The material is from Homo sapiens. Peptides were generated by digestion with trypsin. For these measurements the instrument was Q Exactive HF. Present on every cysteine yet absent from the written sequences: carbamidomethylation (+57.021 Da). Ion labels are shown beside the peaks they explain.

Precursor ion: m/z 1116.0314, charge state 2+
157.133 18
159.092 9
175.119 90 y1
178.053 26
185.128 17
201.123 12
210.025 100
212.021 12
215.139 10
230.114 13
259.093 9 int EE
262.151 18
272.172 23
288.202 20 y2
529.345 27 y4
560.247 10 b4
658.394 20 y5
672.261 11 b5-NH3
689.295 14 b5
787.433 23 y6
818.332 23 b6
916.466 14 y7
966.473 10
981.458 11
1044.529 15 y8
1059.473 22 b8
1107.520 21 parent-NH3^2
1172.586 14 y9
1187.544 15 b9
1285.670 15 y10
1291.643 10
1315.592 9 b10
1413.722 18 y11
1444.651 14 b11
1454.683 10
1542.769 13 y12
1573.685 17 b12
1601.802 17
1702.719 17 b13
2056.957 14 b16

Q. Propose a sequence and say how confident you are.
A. [-17.0265]-QYREEEQLQQEEEQLLR (0.99)

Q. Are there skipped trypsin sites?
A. Total missed: 1 (after R3).

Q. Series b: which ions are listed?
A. b4, b5, b6, b8, b9, b10, b11, b12, b13 and b16.

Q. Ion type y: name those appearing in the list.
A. y1, y2, y4, y5, y6, y7, y8, y9, y10, y11 and y12.

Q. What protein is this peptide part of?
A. Trichohyalin (TCHH, Q07283), residues 929 to 945.